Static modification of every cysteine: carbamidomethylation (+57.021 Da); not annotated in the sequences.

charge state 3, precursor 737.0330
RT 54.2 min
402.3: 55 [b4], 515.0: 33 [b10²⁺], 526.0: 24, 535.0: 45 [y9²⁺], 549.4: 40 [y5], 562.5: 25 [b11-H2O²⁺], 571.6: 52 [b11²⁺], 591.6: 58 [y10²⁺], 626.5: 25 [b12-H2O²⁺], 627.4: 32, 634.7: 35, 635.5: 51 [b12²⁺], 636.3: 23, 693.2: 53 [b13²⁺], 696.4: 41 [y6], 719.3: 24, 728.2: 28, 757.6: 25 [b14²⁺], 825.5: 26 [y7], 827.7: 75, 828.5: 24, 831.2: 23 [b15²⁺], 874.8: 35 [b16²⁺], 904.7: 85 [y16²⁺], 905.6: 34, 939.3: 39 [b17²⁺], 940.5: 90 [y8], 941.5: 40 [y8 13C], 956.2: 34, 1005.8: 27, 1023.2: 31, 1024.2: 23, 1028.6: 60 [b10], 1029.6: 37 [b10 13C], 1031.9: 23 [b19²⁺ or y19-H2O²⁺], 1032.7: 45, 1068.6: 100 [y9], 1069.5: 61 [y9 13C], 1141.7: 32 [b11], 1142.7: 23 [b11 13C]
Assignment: KSSVPTEEGLIQDEFSESVK (confident)
Elemental formula: C95H153N23O37
Intensity explained: 72%
Bonds covered: 9 of 19
From protein: Leucyl-cystinyl aminopeptidase (Lnpep, P97629)
Position in protein: 334-353
Observed mass: 2208.077 Da

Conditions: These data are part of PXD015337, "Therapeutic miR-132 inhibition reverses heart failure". The sample derives from Rattus norvegicus. Conditions of this sample: material: neonatal rat cardiomyocytes, membrane protein fraction. Protease used: trypsin. Measurements were performed with Orbitrap Fusion Lumos as the instrument. Fragments were measured at unit resolution, so match them within 0.5 m/z.